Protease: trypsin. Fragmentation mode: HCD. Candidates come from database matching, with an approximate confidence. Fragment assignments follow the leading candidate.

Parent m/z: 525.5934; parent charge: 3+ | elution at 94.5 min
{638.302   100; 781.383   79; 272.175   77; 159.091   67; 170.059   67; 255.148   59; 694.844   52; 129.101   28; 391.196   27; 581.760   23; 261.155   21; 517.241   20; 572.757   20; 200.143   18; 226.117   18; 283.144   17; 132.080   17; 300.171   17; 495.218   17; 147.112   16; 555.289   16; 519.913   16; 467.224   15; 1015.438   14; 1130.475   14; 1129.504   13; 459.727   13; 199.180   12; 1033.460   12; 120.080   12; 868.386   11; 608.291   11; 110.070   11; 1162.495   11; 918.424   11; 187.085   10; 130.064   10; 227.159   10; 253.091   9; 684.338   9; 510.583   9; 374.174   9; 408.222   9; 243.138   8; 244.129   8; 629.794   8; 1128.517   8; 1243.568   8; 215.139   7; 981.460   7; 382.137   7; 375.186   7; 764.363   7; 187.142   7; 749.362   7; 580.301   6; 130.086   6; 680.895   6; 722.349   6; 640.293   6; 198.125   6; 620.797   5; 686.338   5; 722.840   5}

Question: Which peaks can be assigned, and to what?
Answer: y10(2+) = 638.30 | y6 = 781.38 | a2 = 272.18 | imm(W) = 159.09 | y11(2+) = 694.84 | y1-H2O = 129.10 | y6(2+) = 391.20 | y9(2+) = 581.76 | y2 = 261.16 | y8(2+) = 517.24 | y9-H2O(2+) = 572.76 | b2 = 300.17 | internal-LEDH = 495.22 | y1 = 147.11 | y4 = 555.29 | p-NH3(3+) = 519.91 | y7(2+) = 459.73 | y8 = 1033.46 | imm(F) = 120.08 | imm(H) = 110.07 | y9 = 1162.50 | internal-DH = 253.09 | y5 = 684.34 | y3 = 408.22 | y2-NH3 = 244.13 | y10-NH3(2+) = 629.79 | internal-EDH = 382.14 | y6-NH3 = 764.36 | y1-NH3 = 130.09 | y11-NH3(2+) = 686.34

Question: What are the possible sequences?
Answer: WLLEDHPEFFNK
Probability correct: 99%